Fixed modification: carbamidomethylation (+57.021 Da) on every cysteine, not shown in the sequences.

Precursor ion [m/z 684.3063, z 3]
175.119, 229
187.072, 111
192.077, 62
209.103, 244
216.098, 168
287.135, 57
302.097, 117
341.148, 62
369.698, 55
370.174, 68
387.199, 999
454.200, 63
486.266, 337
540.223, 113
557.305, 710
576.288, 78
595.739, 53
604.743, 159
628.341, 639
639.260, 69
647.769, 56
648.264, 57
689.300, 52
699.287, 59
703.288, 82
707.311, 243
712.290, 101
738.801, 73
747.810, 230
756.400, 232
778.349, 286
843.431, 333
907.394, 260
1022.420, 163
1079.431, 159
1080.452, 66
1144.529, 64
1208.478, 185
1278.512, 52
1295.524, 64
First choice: AHPQDSAAEDGESQAAVPDR (prob. 0.99)
Theoretical neutral mass: 2049.8988 Da; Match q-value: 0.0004; Neutral mass: 2049.897 Da; Termini: one end was not made by the enzyme; Residues whose order the peaks leave open: A1-H2, P3-A7, P18-D19
Peaks accounted for:
175.119, 229 y1+
187.072, 111 internal GE
192.077, 62 ?
209.103, 244 b2+
216.098, 168 internal SQ
287.135, 57 internal SQA
302.097, 117 internal EDG
341.148, 62 internal PQD
369.698, 55 y7-H2O++
370.174, 68 y3-NH3+
387.199, 999 y3+
454.200, 63 b9++
486.266, 337 y4+
540.223, 113 b11++
557.305, 710 y5+
576.288, 78 ?
595.739, 53 b12-H2O++
604.743, 159 b12++
628.341, 639 y6+
639.260, 69 b13-H2O++
647.769, 56 ?
648.264, 57 b13++
689.300, 52 b7-H2O+
699.287, 59 ?
703.288, 82 b14-H2O++
707.311, 243 b7+
712.290, 101 b14++
738.801, 73 b15-H2O++
747.810, 230 b15++
756.400, 232 y7+
778.349, 286 b8+
843.431, 333 y8+
907.394, 260 b9+
1022.420, 163 b10+
1079.431, 159 b11+
1080.452, 66 ?
1144.529, 64 y11+
1208.478, 185 b12+
1278.512, 52 ?
1295.524, 64 b13+

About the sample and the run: Source organism: Scophthalmus maximus. The sample: material: liver lipid droplets; time: 48 hours post-injection; treatment: PBS injection (control). Proteins were subjected to digestion with trypsin. Mass spectrometer Q Exactive HF, fragmentation HCD.